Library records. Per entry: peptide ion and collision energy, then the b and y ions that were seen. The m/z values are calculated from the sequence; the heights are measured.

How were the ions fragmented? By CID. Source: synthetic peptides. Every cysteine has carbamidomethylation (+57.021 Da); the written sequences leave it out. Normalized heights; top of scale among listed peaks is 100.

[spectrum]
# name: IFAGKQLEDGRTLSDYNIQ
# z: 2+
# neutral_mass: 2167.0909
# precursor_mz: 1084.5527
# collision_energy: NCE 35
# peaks
517.3133 : 3 <b5>
537.2667 : 5 <y4>
645.3719 : 5 <b6>
715.3936 : 1 <b13^2+>
739.3257 : 1 <y6>
758.4559 : 7 <b7>
816.4230 : 13 <b15^2+>
852.4098 : 2 <y7>
887.4985 : 8 <b8>
890.4472 : 5 <y15^2+>
897.9547 : 9 <b16^2+>
918.9579 : 3 <y16^2+>
953.4575 : 4 <y8>
954.9761 : 38 <b17^2+>
1002.5255 : 60 <b9>
1011.5182 : 100 <b18^2+>
1028.0107 : 3 <y18^2+>
1109.5586 : 2 <y9>
1166.5801 : 42 <y10>
1215.6481 : 7 <b11>
1281.6069 : 12 <y11>
1316.6957 : 3 <b12>
1410.6495 : 10 <y12>
1429.7798 : 15 <b13>
1516.8118 : 4 <b14>
1523.7336 : 9 <y13>
1631.8387 : 22 <b15>
1651.7922 : 7 <y14>
1794.9021 : 5 <b16>
1908.9451 : 1 <b17>

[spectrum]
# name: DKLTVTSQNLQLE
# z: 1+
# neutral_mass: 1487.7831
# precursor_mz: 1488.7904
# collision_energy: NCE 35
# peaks
557.3293 : 4 <b5>
616.3301 : 1 <y5>
658.3770 : 3 <b6>
744.3887 : 5 <y6>
745.4091 : 3 <b7>
831.4207 : 3 <y7>
873.4677 : 14 <b8>
932.4683 : 9 <y8>
987.5106 : 19 <b9>
1031.5367 : 2 <y9>
1100.5946 : 42 <b10>
1132.5845 : 4 <y10>
1228.6532 : 61 <b11>
1245.6685 : 3 <y11>
1341.7373 : 100 <b12>
1373.7634 : 45 <y12>

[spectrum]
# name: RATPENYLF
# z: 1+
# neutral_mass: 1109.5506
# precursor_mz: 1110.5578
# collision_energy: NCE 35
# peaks
329.1932 : 3 <b3>
426.2459 : 1 <b4>
555.2885 : 93 <b5>
556.2766 : 7 <y4>
669.3315 : 21 <b6>
782.3719 : 15 <y6>
832.3948 : 34 <b7>
883.4196 : 12 <y7>
945.4789 : 100 <b8>
954.4567 : 2 <y8>

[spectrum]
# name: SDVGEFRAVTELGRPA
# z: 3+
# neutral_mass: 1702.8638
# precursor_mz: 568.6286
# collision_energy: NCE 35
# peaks
187.1077 : 5 <y2>
203.0663 : 4 <b2>
257.1608 : 1 <y5^2+>
302.1347 : 7 <b3>
321.6821 : 1 <y6^2+>
343.2088 : 3 <y3>
359.1561 : 2 <b4>
372.2060 : 18 <y7^2+>
396.1878 : 1 <b7^2+>
400.2303 : 100 <y4>
421.7402 : 2 <y8^2+>
431.7063 : 4 <b8^2+>
481.2405 : 31 <b9^2+>
488.1987 : 8 <b5>
513.3143 : 31 <y5>
531.7643 : 14 <b10^2+>
535.3093 : 5 <y10^2+>
596.2856 : 23 <b11^2+>
608.8435 : 34 <y11^2+>
635.2672 : 3 <b6>
642.3569 : 16 <y6>
652.8277 : 60 <b12^2+>
673.3647 : 8 <y12^2+>
681.3384 : 4 <b13^2+>
701.8755 : 63 <y13^2+>
743.4046 : 50 <y7>
751.4097 : 29 <y14^2+>
759.3890 : 24 <b14^2+>
791.3682 : 2 <b7>
807.9153 : 3 <b15^2+>
808.9232 : 2 <y15^2+>
862.4053 : 6 <b8>
961.4738 : 15 <b9>
1062.5215 : 3 <b10>
1191.5641 : 3 <b11>

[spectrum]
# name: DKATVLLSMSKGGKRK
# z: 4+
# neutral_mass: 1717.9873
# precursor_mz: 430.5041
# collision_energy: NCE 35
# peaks
244.1292 : 2 <b2>
314.6869 : 2 <b6^2+>
315.1663 : 2 <b3>
326.8553 : 11 <y9^3+>
364.5500 : 19 <y10^3+>
371.2289 : 2 <b7^2+>
380.7430 : 5 <y7^2+>
392.2215 : 2 <b11^3+>
402.2447 : 24 <y11^3+>
411.2287 : 5 <b12^3+>
414.7449 : 3 <b8^2+>
416.2140 : 3 <b4>
446.2633 : 11 <y8^2+>
468.9500 : 1 <y13^3+>
472.9341 : 2 <b14^3+>
480.2652 : 5 <b9^2+>
488.3304 : 1 <y4>
489.7793 : 100 <y9^2+>
492.6291 : 11 <y14^3+>
515.2824 : 21 <b5>
523.7812 : 3 <b10^2+>
524.9678 : 3 <b15^3+>
545.3518 : 2 <y5>
546.3214 : 39 <y10^2+>
602.8633 : 8 <y11^2+>
628.3665 : 21 <b6>
741.4505 : 2 <b7>

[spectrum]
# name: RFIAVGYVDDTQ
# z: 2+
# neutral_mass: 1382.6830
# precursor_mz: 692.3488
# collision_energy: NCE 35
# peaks
248.1241 : 10 <y2>
304.1768 : 4 <b2>
363.1510 : 6 <y3>
417.2609 : 22 <b3>
453.7634 : 4 <b8^2+>
478.1780 : 20 <y4>
488.2980 : 35 <b4>
511.2769 : 4 <b9^2+>
568.7904 : 18 <b10^2+>
577.2464 : 63 <y5>
587.3664 : 94 <b5>
619.3142 : 69 <b11^2+>
644.3879 : 100 <b6>
740.3098 : 14 <y6>
797.3312 : 82 <y7>
807.4512 : 86 <b7>
896.3996 : 37 <y8>
906.5196 : 78 <b8>
967.4367 : 49 <y9>
1021.5466 : 16 <b9>
1080.5208 : 4 <y10>
1136.5735 : 20 <b10>
1237.6212 : 39 <b11>

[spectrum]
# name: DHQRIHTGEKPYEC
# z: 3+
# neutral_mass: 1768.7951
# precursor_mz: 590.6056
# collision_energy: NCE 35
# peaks
179.0485 : 16 <y1>
253.0931 : 25 <b2>
308.0911 : 3 <y2>
394.2015 : 25 <b6^2+>
444.7254 : 12 <b7^2+>
471.1544 : 6 <y3>
473.2361 : 6 <b8^2+>
537.2528 : 12 <b4>
537.7574 : 19 <b9^2+>
560.7401 : 16 <y9^2+>
568.2072 : 28 <y4>
601.8049 : 6 <b10^2+>
650.3369 : 16 <b5>
695.3326 : 19 <y11^2+>
696.3021 : 6 <y5>
731.8629 : 25 <b12^2+>
759.3619 : 72 <y12^2+>
787.3958 : 78 <b6>
796.3842 : 100 <b13^2+>
882.3662 : 22 <y7>
983.4139 : 25 <y8>